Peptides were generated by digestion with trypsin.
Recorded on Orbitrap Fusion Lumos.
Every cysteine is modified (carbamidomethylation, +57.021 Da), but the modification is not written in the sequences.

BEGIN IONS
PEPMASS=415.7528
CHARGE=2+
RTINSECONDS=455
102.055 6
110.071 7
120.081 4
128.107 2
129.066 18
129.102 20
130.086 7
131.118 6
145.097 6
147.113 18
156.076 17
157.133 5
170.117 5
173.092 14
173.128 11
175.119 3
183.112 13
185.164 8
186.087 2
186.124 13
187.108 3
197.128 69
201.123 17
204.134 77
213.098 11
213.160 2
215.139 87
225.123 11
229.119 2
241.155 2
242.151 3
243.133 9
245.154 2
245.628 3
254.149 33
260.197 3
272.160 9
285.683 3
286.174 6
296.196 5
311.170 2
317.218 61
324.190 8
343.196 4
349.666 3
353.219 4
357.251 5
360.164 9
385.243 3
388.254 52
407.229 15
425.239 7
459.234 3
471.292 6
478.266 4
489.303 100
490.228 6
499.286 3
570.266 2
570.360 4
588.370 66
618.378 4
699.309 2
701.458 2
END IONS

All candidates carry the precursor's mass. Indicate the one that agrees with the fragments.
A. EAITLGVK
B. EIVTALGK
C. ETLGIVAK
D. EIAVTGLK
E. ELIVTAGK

EIVTALGK, labeled B.

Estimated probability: 99%
Peak annotations:
  102.055 a1
  129.102 y1-H2O
  130.086 y1-NH3
  145.097 int TA-CO
  147.113 y1
  173.092 int TA
  173.128 int VT-CO
  183.112 int VT-H2O
  185.164 int IV-CO
  186.124 y2-H2O
  187.108 y2-NH3
  201.123 int VT
  204.134 y2
  213.160 int IV
  215.139 a2
  225.123 b2-H2O
  242.151 int ALG
  243.133 b2
  245.154 y5^2
  254.149 int VTA-H2O
  272.160 int VTA
  285.683 y6-H2O^2
  286.174 y6-NH3^2
  317.218 y3
  324.190 b3-H2O
  343.196 int TALG
  385.243 int IVTA
  388.254 y4
  425.239 b4-H2O
  471.292 y5-H2O
  489.303 y5
  570.360 y6-H2O
  588.370 y6
  701.458 y7